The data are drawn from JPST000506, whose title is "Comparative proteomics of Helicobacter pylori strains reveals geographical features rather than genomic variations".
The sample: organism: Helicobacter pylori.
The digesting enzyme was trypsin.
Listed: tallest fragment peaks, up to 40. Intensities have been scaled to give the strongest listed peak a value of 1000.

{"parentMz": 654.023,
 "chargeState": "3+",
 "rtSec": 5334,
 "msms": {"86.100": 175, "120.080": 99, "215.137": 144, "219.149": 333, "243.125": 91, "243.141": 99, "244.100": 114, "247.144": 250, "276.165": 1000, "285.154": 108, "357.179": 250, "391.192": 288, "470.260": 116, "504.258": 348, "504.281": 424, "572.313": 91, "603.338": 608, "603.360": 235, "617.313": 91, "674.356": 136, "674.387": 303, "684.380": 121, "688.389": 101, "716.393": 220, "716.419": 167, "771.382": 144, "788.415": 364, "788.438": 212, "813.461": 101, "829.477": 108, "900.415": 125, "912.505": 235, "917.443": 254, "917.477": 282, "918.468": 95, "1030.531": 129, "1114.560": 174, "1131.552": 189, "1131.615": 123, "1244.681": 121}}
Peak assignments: 276.165 [y2], 391.192 [y3], 504.281 [y4], 603.338 [y5], 674.387 [y6], 788.415 [y7], 917.477 [y8], 1131.615 [y10], 1244.681 [y11], 247.144 [b2], 716.393 [b6], 829.477 [b7], 1114.560 [y10-NH3], 912.505 [b8-H2O], 219.149 [a2], 215.137 [int. LT], 285.154 [int. NAV], 357.179 [int. LEN], 470.260 [int. LENI], 120.080 [immonium F]
Candidate: VFLENILTLENAVLDTR
Probability correct: 99%
Modifications: none
Monoisotopic mass: 1959.0677 Da
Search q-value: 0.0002